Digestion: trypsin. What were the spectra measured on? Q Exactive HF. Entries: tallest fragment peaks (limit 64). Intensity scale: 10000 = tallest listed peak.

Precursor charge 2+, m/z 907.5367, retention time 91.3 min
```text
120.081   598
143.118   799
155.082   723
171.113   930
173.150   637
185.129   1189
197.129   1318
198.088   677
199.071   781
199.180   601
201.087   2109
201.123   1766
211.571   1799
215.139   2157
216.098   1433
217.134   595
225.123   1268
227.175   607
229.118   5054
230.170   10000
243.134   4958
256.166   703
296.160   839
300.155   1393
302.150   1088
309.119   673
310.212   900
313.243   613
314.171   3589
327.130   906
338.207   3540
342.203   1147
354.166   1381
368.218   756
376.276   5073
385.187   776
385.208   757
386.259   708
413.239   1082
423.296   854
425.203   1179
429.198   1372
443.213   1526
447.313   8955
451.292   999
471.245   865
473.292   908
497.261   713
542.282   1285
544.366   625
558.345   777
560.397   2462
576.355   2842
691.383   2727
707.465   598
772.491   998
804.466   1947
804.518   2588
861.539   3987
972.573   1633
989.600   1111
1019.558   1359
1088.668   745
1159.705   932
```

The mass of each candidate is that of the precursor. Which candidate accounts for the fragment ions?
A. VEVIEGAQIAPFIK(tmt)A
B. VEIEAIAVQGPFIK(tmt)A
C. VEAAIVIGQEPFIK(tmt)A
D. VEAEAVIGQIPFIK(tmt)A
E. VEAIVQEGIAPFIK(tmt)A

B - VEIEAIAVQGPFIK(tmt)A. Matches (b and y ions) = 5 for A, 12 for B, 6 for C, 7 for D and 7 for E.

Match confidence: confident
Fragment matches: 120.081 (immonium F) | 201.123 (a_2) | 229.118 (b_2) | 230.170 (intact tag) | 256.166 (internal AIA) | 296.160 (internal IEA-H2O) | 302.150 (internal GPF) | 314.171 (internal IEA) | 342.203 (b_3) | 385.208 (internal EAIA) | 443.213 (internal EIEA) | 447.313 (y_2) | 471.245 (b_4) | 542.282 (b_5) | 560.397 (y_3) | 707.465 (y_4) | 804.518 (y_5) | 861.539 (y_6) | 972.573 (y_7-NH3) | 989.600 (y_7) | 1088.668 (y_8) | 1159.705 (y_9)